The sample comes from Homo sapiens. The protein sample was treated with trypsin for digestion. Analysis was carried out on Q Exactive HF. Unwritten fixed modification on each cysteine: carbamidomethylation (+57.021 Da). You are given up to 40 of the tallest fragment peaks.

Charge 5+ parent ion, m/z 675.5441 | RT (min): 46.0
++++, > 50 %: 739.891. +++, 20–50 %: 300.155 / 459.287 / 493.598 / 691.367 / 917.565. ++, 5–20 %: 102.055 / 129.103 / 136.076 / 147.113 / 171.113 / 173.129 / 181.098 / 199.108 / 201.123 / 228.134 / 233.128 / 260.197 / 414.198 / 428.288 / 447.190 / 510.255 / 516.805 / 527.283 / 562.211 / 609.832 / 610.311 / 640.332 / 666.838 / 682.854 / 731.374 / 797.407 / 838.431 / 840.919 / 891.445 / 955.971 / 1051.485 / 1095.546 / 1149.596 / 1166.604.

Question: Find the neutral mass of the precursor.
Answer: It comes to 3372.684 Da, via (m/z − 1.00728) × 5.

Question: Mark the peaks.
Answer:
147.11,y1 +K
260.20,y2 +L
428.29,y4 +PA
917.57,y8
459.29,y8++
516.81,y9++ +D
609.83,y11++ +AD
691.37,y12++ +Y
739.89,y13++ +P
493.60,y13+++
797.41,y14++ +D
840.92,y15++ +S
891.45,y16++ +T
955.97,y17++ +E
171.11,b2 +IG
300.16,b3 +E
527.28,b5 +LN
1166.60,b11
682.85,b13++ +PT
129.10,y1-H2O
731.37,y13-NH3++
1095.55,y20-H2O++
510.26,b5-NH3
838.43,b16-H2O++
173.13,internal TV-CO
181.10,internal PT-H2O
199.11,internal PT
201.12,internal TV
228.13,internal LN
414.20,internal GELN
447.19,internal DPYA
562.21,internal PYADD
640.33,internal PEDKVA
102.06,imm. E
136.08,imm. Y

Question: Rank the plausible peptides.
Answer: IGELNPEDKVAPTVETSDPYADDPVRHPALK
Posterior probability: 99%

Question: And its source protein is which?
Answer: Sulfite oxidase, mitochondrial (SUOX, P51687), residues 157 to 187.

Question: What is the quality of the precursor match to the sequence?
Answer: Compared with the calculated m/z (675.5440), the error amounts to +0.1 ppm.

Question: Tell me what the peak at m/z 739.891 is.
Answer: You are looking at y13++ at m/z 739.891, which corresponds to the last 13 residues (PYADDPVRHPALK), charge 2+.

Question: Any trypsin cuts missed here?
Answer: Number missed: 2, directly after K9 and R26.